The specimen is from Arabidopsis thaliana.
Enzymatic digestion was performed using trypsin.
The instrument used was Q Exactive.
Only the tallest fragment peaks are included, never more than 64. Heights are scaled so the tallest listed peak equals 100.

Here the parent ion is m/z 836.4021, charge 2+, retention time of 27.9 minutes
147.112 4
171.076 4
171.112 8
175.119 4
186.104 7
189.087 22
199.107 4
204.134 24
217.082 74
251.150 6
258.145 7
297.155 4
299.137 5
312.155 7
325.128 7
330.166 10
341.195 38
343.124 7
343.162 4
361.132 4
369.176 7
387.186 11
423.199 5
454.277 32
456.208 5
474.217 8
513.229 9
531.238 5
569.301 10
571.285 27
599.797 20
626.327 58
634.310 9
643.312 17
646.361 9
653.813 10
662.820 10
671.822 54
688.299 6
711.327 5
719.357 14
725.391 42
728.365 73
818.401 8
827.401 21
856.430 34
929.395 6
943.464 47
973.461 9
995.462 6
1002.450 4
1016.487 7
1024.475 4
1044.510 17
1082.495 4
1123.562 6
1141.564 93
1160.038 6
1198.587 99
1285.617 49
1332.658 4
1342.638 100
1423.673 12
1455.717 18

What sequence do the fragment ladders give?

A precursor at m/z 836.4021 with charge 2+ means a neutral mass of 1670.790 Da.

We read the y series from the C-terminus, starting from water plus a proton (19.018):
y1 147.112: +128.094 = K
y2 204.134: +57.022 = G
y3 341.195: +137.061 = H
y4 454.277: +113.082 = L/I
y5 569.301: +115.024 = D
y6 626.327: +57.026 = G
y7 725.391: +99.064 = V
y8 856.430: +131.039 = M
y9 943.464: +87.034 = S
y10 1044.510: +101.046 = T
y11 1141.564: +97.054 = P
y12 1198.587: +57.023 = G
y13 1285.617: +87.030 = S
y14 1342.638: +57.021 = G
y15 1455.717: +113.079 = L/I
Delta mass, final y ion to intact peptide (MH+): 216.08 = tentatively C + L/I, or D + T, or E + S, order unknown

b series from the N-terminal end, starting value H+ (1.007):
b2 217.082: +216.075 = tentatively C + L/I, or D + T, or E + S, order unknown
b3 330.166: +113.084 = L/I
b4 387.186: +57.020 = G
b5 474.217: +87.031 = S
b6 531.238: +57.021 = G

Combined: {216.075}LGSGPTSMVGDLHGK. These steps give only the mass of each gap. Read L as L or I.

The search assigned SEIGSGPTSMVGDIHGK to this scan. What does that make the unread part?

- SE: calculated 216.075, observed 216.075
The whole peptide comes to 1670.793 Da, against 1670.790 measured.

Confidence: high
Ions assigned: {"y1": 147.112, "internal IG": 171.112, "a2": 189.087, "internal PT": 199.107, "y2": 204.134, "b2": 217.082, "internal IH": 251.150, "internal IGS": 258.145, "internal GSGP": 299.137, "b3-H2O": 312.155, "b3": 330.166, "y3": 341.195, "internal SGPT": 343.162, "b4-H2O": 369.176, "b4": 387.186, "internal GDIH": 423.199, "y4": 454.277, "b5-H2O": 456.208, "b5": 474.217, "b6-H2O": 513.229, "b6": 531.238, "y5": 569.301, "y11^2": 571.285, "y12^2": 599.797, "y6": 626.327, "y13-H2O^2": 634.310, "y13^2": 643.312, "y14-H2O^2": 662.820, "y14^2": 671.822, "b8-H2O": 711.327, "y15-H2O^2": 719.357, "y7": 725.391, "y15^2": 728.365, "precursor-H2O^2": 827.401, "y8": 856.430, "b10-H2O": 929.395, "y9": 943.464, "y10": 1044.510, "y11-H2O": 1123.562, "y11": 1141.564, "y12": 1198.587, "y13": 1285.617, "y14": 1342.638, "y15": 1455.717}